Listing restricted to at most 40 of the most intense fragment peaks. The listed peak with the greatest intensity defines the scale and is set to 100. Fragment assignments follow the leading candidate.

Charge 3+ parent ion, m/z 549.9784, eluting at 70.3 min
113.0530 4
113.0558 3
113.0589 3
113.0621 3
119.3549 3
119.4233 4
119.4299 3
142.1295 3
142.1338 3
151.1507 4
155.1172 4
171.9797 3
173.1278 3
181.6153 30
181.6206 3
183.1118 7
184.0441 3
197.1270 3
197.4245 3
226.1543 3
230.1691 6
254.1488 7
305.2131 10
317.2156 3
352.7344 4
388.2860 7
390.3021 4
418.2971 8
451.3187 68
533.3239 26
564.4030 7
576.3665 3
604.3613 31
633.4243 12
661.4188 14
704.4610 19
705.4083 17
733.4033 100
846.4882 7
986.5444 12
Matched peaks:
  305.2131 whole tag
  317.2156 y3-H3PO4 2+
  352.7344 y4-H3PO4 2+
  390.3021 a1
  418.2971 b1
  451.3187 y1
  533.3239 b2
  564.4030 y2
  576.3665 a3
  604.3613 b3
  633.4243 y3-H3PO4
  704.4610 y4-H3PO4
  705.4083 a4
  733.4033 b4
  846.4882 b5
  986.5444 b7-H3PO4
Best hit: [TMTpro]-IDAEIAS[Phospho]LK[TMTpro] - 99%
Molecular formula: C58[13C]14H125N12[15N]4O24P | Precursor error: -0.5 ppm | Bond coverage: 7 of 8 | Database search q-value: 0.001 | Measured neutral mass: 1646.913 Da | Residues the ladder does not order: A6-S7

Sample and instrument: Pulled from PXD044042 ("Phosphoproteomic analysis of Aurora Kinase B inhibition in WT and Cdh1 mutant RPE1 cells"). The sample was sourced from Homo sapiens. Urea lysis, reduction/alkylation, LysC/trypsin digestion, TMT16 labelling, pooling, Fe-NTA phosphopeptide enrichment, StageTip desalting; hrMS2 on Orbitrap Eclipse (flow-through fractionated by basic reverse phase for RTS-SPS-MS3). Sample details: strain: RPE1; material: cells; tmt mix: wild type and Cdh1 mutant, barasertib and untreated. Proteins were proteolysed with trypsin. The peptide ions were fragmented by HCD; the mass spectrometer was Orbitrap Eclipse.